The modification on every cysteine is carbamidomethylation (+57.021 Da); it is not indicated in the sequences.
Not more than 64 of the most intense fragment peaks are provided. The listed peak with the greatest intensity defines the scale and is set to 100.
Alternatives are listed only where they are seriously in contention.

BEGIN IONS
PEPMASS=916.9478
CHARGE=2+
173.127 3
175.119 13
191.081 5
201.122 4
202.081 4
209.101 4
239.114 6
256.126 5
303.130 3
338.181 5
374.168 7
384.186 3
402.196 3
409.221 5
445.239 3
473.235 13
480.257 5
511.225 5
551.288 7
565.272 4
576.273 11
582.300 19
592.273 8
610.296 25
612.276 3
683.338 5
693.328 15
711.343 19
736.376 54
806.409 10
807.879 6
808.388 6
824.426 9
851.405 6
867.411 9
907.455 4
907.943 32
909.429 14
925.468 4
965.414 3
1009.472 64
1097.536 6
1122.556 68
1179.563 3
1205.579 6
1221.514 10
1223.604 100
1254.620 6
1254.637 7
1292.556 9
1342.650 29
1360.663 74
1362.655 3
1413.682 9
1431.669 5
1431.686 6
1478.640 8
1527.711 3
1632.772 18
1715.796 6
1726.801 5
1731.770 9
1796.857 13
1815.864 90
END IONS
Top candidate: VTSNAHTLTGDGQAAAYR
Probability correct: 0.99
Modifications: none | Calculated mass: 1831.8813 Da | Error: -0.1 ppm | Matched intensity: 74% | Cleavages seen: 15 of 17 | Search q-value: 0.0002 | From protein: Succinate dehydrogenase flavoprotein subunit (sdhA2, A0ABY3Z053) | Observed mass: 1831.881 Da
What each peak is: 173.127 (a2), 175.119 (y1), 201.122 (b2), 202.081 (int(SN)), 209.101 (int(AH)), 239.114 (int(HT)), 303.130 (int(TSN)), 338.181 (y2), 374.168 (int(TSNA)), 384.186 (b4-18), 402.196 (b4), 409.221 (y3), 445.239 (a5), 473.235 (b5), 480.257 (y4), 551.288 (y5), 582.300 (a6), 610.296 (b6), 693.328 (b7-18), 711.343 (b7), 736.376 (y7), 806.409 (b8-18), 807.879 (y16-18^2), 808.388 (y16-17^2), 824.426 (b8), 851.405 (y8), 867.411 (y17^2), 907.455 (b9-18), 907.943 (precursor-18^2), 925.468 (b9), 1009.472 (y10), 1097.536 (b11), 1122.556 (y11), 1205.579 (y12-18), 1223.604 (y12), 1342.650 (y13-18), 1360.663 (y13), 1413.682 (y14-18), 1431.686 (y14), 1632.772 (y16), 1715.796 (y17-18)

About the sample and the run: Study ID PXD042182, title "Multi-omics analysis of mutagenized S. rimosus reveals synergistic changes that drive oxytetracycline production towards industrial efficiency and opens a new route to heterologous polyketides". Sample species: Streptomyces rimosus subsp. rimosus. Sample conditions: material: cells. The digest was prepared with trypsin. Source instrument: Q Exactive HF. Where isotope peaks gave a fragment's charge, it was converted to its singly charged m/z.